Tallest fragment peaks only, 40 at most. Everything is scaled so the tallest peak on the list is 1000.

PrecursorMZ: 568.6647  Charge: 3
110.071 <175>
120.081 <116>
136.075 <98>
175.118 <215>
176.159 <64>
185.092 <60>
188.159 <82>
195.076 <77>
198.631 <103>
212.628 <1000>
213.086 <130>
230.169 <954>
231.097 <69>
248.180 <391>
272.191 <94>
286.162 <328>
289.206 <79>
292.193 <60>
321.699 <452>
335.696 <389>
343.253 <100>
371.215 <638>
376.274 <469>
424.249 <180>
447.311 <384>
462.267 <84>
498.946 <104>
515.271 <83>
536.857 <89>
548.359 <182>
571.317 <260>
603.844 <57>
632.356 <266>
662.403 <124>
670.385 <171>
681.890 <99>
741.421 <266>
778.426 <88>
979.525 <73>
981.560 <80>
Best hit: [+229.1629]-H[+57.0215]FVALSTNTAK[+229.1629] - 90%
PTMs: a TMT 6/10/11-plex tag on the N-terminus, carbamidomethylation on H1 and a TMT 6/10/11-plex tag on K11
Elemental formula: C71[13C]8H128N18[15N]2O21
Explained intensity: 69%
Bonds covered: 8 of 10
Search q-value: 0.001
Stretches of unproven order: L5-T7
Ions assigned: 110.071 (immonium H), 120.081 (immonium F), 212.628 (b1(2+)), 230.169 (whole tag), 286.162 (b2(2+)), 335.696 (b3(2+)), 371.215 (b4(2+)), 376.274 (y1), 424.249 (b1), 447.311 (y2), 462.267 (b6-H2O(2+)), 548.359 (y3), 571.317 (b2), 632.356 (y10-NH3(2+)), 662.403 (y4), 670.385 (b3), 741.421 (b4)

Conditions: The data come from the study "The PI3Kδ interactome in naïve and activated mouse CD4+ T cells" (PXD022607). The sample was obtained from Mus musculus. Streptavidin pull-down of p110δ-AviTag or control from lysates; in-gel trypsin digestion; TMT10plex labelling; high-pH reversed-phase fractionation; nLC-MS/MS on Q Exactive Plus with HCD. The proteins had been digested by trypsin. Acquired on Q Exactive Plus with HCD.